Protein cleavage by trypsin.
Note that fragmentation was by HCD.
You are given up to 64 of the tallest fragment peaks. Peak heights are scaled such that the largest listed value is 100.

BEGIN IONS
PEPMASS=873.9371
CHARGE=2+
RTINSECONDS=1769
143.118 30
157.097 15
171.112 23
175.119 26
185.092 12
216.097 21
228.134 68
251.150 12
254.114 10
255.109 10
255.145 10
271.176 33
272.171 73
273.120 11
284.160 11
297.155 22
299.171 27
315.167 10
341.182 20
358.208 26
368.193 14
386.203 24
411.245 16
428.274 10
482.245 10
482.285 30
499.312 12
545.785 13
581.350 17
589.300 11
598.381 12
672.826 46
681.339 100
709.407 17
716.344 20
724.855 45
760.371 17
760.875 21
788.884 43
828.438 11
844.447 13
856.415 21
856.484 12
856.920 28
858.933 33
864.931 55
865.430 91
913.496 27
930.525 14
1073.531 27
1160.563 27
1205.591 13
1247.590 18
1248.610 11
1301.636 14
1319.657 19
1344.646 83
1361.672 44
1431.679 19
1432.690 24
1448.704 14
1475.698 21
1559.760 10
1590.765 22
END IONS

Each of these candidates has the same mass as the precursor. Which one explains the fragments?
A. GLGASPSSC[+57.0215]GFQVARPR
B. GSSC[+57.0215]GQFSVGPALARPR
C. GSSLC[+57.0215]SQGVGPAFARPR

A, i.e. GLGASPSSC[+57.0215]GFQVARPR.

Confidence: 99%
Peaks accounted for: 143.118 a2 | 157.097 internal-SP-CO | 171.112 b2 | 175.119 y1 | 185.092 internal-SP | 216.097 internal-GAS | 228.134 b3 | 255.145 y2-NH3 | 271.176 a4 | 272.171 y2 | 299.171 b4 | 358.208 a5 | 368.193 b5-H2O | 386.203 b5 | 411.245 y3-NH3 | 428.274 y3 | 482.285 y4-NH3 | 499.312 y4 | 545.785 y9++ | 581.350 y5-NH3 | 589.300 y10++ | 598.381 y5 | 672.826 y12-NH3++ | 681.339 y12++ | 709.407 y6-NH3 | 716.344 y13-NH3++ | 724.855 y13++ | 760.371 y14++ | 760.875 y14++ iso1 | 788.884 y15++ | 856.484 y7-NH3 | 864.931 prec-H2O++ | 865.430 prec-NH3++ | 913.496 y8-NH3 | 930.525 y8 | 1073.531 y9-NH3 | 1160.563 y10-NH3 | 1247.590 y11-NH3 | 1344.646 y12-NH3 | 1361.672 y12 | 1431.679 y13-NH3 | 1432.690 y13-NH3 iso1 | 1448.704 y13 | 1475.698 b15